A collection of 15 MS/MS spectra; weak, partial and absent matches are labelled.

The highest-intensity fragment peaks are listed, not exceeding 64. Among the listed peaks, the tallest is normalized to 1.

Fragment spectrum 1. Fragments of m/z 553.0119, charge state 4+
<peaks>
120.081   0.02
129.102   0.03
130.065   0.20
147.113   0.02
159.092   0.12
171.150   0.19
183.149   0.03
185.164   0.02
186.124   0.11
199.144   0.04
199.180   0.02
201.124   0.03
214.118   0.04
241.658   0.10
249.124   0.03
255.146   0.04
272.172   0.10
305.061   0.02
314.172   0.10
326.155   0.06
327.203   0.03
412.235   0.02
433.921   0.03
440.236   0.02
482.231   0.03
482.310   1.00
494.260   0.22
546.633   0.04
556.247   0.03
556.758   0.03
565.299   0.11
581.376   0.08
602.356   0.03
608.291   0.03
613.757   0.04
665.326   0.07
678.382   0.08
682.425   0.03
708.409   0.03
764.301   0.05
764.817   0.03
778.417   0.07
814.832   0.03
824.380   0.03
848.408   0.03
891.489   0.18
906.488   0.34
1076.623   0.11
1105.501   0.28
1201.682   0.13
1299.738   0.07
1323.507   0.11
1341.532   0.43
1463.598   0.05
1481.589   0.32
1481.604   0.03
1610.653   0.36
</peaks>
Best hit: RDEVGHESNSNDWTVPLPR selected as M+1, 80%
Measured neutral mass: 2208.018 Da (M+1 peak)
Labelled peaks: 159.092 imm. W; 241.658 y4(2+); 255.146 y2-NH3; 272.172 y2; 482.310 y4; 556.247 b10(2+); 581.376 y5; 682.425 y6; 1610.653 b14-NH3

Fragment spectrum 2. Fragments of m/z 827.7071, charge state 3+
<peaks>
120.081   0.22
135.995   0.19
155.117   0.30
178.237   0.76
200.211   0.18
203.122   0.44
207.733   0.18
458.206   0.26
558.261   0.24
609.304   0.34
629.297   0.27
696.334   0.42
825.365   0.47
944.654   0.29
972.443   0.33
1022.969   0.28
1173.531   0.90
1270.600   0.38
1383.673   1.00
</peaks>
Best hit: VMPYSTAC(cam)STPLSNFESGQNYK, 90%
Monoisotopic mass: 2480.0988 Da
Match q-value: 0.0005
Measured neutral mass: 2480.099 Da
Order not shown by the fragments: V1-T10, P11-L12, S13-N14, G18-K22
Labelled peaks: 120.081 imm. F; 203.122 a2; 609.304 y5; 696.334 y6; 825.365 y7; 972.443 y8; 1173.531 y10; 1383.673 y12

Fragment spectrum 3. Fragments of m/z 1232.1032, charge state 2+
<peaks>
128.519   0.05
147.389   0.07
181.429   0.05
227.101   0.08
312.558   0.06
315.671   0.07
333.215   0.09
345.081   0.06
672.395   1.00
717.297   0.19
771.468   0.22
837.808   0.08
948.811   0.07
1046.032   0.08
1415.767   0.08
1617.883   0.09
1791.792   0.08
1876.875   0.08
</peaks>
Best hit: NEESKEETTAETTEIVPEISVK, 90%
Monoisotopic mass: 2462.1912 Da
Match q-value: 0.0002
Measured neutral mass: 2462.192 Da
Order not shown by the fragments: N1-E3, S4-E6, A10-I15, P17-I19, S20-K22
Labelled peaks: 227.101 int PE; 333.215 y3; 672.395 y6; 717.297 b6; 771.468 y7; 1046.032 y19(2+); 1415.767 y13; 1617.883 y15; 1791.792 b16

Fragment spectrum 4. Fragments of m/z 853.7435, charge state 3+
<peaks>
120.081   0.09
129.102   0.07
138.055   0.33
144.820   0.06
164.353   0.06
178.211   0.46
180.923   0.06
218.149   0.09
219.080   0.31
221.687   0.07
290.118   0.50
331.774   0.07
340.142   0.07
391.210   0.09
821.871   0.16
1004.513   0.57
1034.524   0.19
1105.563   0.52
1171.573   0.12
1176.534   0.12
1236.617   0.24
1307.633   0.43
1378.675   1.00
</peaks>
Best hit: AM(ox)AMATPTPGHVAAMTPEQLQAYR, 90%
Monoisotopic mass: 2558.2080 Da
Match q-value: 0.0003
Measured neutral mass: 2558.209 Da
Order not shown by the fragments: A1-M2, M4-A5, T6-V12, P17-R24
Labelled peaks: 219.080 b2; 290.118 b3; 391.210 y3-H2O; 1004.513 y8; 1034.524 y19(2+); 1105.563 y9; 1236.617 y10; 1307.633 y11; 1378.675 y12

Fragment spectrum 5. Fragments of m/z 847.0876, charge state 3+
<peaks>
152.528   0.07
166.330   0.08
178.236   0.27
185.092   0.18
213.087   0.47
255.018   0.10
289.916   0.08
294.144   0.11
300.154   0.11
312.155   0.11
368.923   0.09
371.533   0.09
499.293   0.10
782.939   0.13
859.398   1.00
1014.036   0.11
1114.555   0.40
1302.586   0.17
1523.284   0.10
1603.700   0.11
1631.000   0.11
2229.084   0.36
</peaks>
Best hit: DPVTGQLILHYSQIDPSHFEDK, 60%
Measured neutral mass: 2538.241 Da
Labelled peaks: 185.092 a2; 213.087 b2; 294.144 b3-H2O; 312.155 b3; 859.398 y7; 1114.555 y19(2+); 1302.586 y11

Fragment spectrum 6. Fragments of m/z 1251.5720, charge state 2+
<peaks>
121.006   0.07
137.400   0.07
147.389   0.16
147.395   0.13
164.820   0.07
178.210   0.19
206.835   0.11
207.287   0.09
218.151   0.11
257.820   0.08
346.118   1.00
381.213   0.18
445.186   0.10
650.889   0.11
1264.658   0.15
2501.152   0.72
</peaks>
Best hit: C(cam)NAVYGEYGSHGNVATELQAYAK, 60%
Measured neutral mass: 2501.129 Da
Labelled peaks: 218.151 y2; 346.118 b3; 381.213 y3; 445.186 b4; 1264.658 y12

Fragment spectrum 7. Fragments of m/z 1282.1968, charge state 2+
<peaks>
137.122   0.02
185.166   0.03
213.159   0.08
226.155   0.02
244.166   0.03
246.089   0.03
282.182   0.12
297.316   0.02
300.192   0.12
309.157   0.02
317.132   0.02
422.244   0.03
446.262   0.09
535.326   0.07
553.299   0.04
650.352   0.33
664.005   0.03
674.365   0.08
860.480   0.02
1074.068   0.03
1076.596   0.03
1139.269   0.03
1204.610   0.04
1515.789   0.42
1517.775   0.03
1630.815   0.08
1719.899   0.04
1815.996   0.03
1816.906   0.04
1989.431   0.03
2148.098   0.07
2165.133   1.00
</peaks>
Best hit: LVSVPPNLLDPLTEQSSVIDGLEK, 90%
Monoisotopic mass: 2562.3792 Da
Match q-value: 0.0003
Measured neutral mass: 2562.379 Da
Order not shown by the fragments: L1-V2, P5-L9, P11-T13, E14-S16, S17-V18, I19-D20, G21-K24
Labelled peaks: 185.166 a2; 213.159 b2; 282.182 b3-H2O; 300.192 b3; 309.157 int PPN; 446.262 y4; 535.326 int PPNLL; 553.299 int PNLLD; 650.352 int PPNLLD; 674.365 y6; 860.480 y8; 1074.068 y20-H2O(2+); 1204.610 y11; 1515.789 y14; 1630.815 y15; 2148.098 y20-NH3; 2165.133 y20

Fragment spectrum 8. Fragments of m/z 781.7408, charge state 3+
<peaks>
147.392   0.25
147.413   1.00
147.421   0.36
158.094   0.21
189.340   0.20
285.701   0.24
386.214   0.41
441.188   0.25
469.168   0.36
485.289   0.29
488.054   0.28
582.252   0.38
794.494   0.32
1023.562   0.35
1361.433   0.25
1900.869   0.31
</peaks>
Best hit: (pyro)-QNQDLYSIIYVDNPVIVPGGR, 90%
Monoisotopic mass: 2342.1907 Da
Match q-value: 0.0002
Measured neutral mass: 2342.201 Da
Order not shown by the fragments: Q1-D4, Y6-V11, D12-N13, P14-I16, P18-R21
Labelled peaks: 158.094 y1-NH3; 386.214 y4; 469.168 b4; 485.289 y5; 582.252 b5; 794.494 y8; 1023.562 y10

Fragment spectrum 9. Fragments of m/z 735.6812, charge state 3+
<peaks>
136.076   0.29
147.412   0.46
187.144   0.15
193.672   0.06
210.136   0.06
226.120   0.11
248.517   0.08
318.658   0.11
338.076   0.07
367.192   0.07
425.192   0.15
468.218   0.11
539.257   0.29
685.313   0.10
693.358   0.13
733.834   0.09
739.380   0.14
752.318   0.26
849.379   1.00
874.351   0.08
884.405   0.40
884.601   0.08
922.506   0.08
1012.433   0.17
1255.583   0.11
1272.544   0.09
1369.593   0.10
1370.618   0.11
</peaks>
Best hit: VTPQNQAPPPYYPSSGMENK, 90%
Monoisotopic mass: 2204.0208 Da
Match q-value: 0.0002
Measured neutral mass: 2204.022 Da
Order not shown by the fragments: V1-A7, P10-Y11, S14-K20
Labelled peaks: 136.076 imm. Y; 226.120 int PQ; 425.192 y8(2+); 468.218 int PQNQ; 539.257 int PQNQA; 685.313 y12(2+); 733.834 y13(2+); 739.380 b7; 752.318 y7; 849.379 y8; 1012.433 y9; 1272.544 y11; 1369.593 y12

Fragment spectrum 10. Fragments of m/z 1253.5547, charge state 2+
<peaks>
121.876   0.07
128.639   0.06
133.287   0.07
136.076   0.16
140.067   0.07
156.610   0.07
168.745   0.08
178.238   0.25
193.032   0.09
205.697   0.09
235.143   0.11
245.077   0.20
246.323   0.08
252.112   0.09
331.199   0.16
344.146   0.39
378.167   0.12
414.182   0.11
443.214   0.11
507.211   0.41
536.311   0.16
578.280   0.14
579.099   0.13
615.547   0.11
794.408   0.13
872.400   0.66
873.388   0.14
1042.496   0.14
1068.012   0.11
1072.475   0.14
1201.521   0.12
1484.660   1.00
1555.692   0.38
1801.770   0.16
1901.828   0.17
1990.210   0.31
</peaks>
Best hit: YVDEVVMDAPWEYDEEFLEK, 90%
Monoisotopic mass: 2505.0934 Da
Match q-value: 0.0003
Measured neutral mass: 2505.095 Da
Order not shown by the fragments: Y1-D3, M7-D8, P10-W11, Y13-D14, F17-K20
Labelled peaks: 136.076 imm. Y; 235.143 a2; 245.077 int DE; 344.146 int VDE; 378.167 b3; 443.214 int VDEV; 507.211 b4; 536.311 y4; 794.408 y6; 1072.475 y8; 1201.521 y9; 1484.660 y11; 1555.692 y12; 1801.770 y14

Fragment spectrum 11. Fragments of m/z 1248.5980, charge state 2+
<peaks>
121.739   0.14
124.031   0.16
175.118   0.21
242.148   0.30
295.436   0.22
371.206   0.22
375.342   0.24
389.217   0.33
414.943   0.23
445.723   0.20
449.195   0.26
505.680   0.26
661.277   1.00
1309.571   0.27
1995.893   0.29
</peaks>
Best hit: QLFIGQENGTVSEFTLAPDC(cam)NR, 90%
Monoisotopic mass: 2495.1751 Da
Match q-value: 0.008
Measured neutral mass: 2495.181 Da
Order not shown by the fragments: Q1-L2, I4-V11, S12-A17, P18-D19, C20-N21
Labelled peaks: 175.118 y1; 242.148 b2; 371.206 b3-H2O; 389.217 b3; 449.195 y3; 661.277 y5; 1309.571 y11

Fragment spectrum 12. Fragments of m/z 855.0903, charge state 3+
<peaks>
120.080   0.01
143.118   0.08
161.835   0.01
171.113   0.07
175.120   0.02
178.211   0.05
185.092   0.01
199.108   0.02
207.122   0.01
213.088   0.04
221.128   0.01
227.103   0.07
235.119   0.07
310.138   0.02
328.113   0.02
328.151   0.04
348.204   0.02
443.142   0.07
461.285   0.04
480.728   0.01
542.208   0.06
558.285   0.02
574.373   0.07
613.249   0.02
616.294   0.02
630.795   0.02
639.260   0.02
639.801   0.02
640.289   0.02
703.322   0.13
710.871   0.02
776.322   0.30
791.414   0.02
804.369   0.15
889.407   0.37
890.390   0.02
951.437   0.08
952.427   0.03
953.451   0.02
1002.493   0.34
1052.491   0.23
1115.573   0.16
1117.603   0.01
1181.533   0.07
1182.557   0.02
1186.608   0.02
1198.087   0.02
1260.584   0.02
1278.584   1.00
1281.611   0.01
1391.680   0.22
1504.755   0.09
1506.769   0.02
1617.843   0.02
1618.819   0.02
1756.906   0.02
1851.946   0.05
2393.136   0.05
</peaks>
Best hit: VAPDDDVPHLLLPETFTSYMFR, 99%
Monoisotopic mass: 2562.2465 Da
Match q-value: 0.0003
Measured neutral mass: 2562.249 Da
Order not shown by the fragments: V1-A2, P3-D6, P8-H9, Y19-F21
Labelled peaks: 120.080 imm. F; 143.118 a2; 171.113 b2; 175.120 y1; 185.092 int PD-CO; 199.108 int PE-CO; 213.088 int PD; 227.103 int PE; 235.119 int PH; 310.138 int PET-H2O; 328.113 int PDD; 328.151 int PET; 348.204 int PHL; 443.142 int PDDD; 461.285 int PHLL; 542.208 int PDDDV; 574.373 int PHLLL; 613.249 b6; 616.294 y4; 630.795 y10-H2O(2+); 639.260 int PDDDVP; 639.801 y10(2+); 703.322 y5; 804.369 y6; 951.437 y7; 1052.491 y8; 1181.533 y9; 1260.584 y10-H2O; 1278.584 y10; 1391.680 y11; 1504.755 y12; 1617.843 y13; 1851.946 y15; 2393.136 y20

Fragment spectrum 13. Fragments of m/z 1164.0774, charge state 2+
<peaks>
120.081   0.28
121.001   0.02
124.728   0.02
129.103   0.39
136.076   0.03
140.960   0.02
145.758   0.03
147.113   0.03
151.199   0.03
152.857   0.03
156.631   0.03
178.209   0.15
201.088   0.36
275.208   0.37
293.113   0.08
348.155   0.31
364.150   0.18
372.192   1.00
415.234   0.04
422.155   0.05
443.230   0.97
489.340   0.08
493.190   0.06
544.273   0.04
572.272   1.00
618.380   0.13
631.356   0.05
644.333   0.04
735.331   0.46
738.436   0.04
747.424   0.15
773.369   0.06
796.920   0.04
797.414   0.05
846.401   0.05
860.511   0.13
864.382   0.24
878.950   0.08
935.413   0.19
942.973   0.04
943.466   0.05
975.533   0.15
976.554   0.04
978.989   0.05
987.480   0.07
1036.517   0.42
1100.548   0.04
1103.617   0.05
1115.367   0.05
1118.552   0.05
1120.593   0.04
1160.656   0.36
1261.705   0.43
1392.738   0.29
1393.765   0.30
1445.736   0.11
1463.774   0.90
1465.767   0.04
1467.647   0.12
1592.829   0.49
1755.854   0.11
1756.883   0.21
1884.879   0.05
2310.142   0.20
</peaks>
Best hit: (pyro)-QIFAEYEAMTGKDIEETIKK, 99%
Monoisotopic mass: 2326.1403 Da
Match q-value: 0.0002
Measured neutral mass: 2326.140 Da
Order not shown by the fragments: Q1-F3, T17-I18
Labelled peaks: 120.081 imm. F; 129.103 y1-H2O; 136.076 imm. Y; 147.113 y1; 201.088 int AE; 275.208 y2; 293.113 int EY; 348.155 int FAE; 364.150 int AEY; 372.192 b3; 415.234 a4; 422.155 int EYE; 443.230 b4; 489.340 y4; 493.190 int AEYE; 572.272 b5; 618.380 y5; 631.356 y11(2+); 735.331 b6; 747.424 y6; 796.920 y14(2+); 860.511 y7; 864.382 b7; 935.413 b8; 942.973 y16(2+); 975.533 y8; 1103.617 y9; 1160.656 y10; 1261.705 y11; 1392.738 y12; 1463.774 y13; 1467.647 b13; 1592.829 y14

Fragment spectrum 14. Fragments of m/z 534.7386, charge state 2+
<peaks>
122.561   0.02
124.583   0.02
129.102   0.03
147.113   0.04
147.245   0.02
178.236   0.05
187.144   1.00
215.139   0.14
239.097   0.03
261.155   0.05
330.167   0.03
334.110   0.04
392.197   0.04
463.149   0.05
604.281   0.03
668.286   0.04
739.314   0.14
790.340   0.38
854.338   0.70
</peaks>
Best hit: TLDAM(ox)EMNK, 95%
Monoisotopic mass: 1067.4627 Da
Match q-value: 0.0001
Measured neutral mass: 1067.463 Da
Order not shown by the fragments: T1-L2, M5-E6
Labelled peaks: 129.102 y1-H2O; 147.113 y1; 187.144 a2; 215.139 b2; 261.155 y2; 330.167 b3; 334.110 int DAM(ox); 392.197 y3; 463.149 int DAM(ox)E; 604.281 y5-CH4SO; 668.286 y5; 739.314 y6; 790.340 y7-CH4SO; 854.338 y7

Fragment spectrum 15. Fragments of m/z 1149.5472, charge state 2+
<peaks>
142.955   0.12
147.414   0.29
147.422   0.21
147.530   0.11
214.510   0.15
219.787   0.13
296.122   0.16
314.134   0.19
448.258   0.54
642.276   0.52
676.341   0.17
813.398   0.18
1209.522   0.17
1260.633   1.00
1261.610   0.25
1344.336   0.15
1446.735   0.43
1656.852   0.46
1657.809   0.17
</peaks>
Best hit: VGGDPTDPLGEPDGTTINNPGFK, 60%
Measured neutral mass: 2297.080 Da
Labelled peaks: 314.134 int DPT; 448.258 y4; 642.276 b7; 676.341 y6; 1260.633 y12; 1656.852 y16

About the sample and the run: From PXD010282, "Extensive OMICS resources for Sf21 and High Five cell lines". Organisms in this study: Spodoptera frugiperda and Trichoplusia ni. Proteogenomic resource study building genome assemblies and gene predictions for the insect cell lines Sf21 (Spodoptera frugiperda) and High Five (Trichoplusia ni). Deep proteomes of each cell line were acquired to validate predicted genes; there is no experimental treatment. Proteins were cut into peptides with trypsin. Where isotope peaks gave a fragment's charge, it was converted to its singly charged m/z.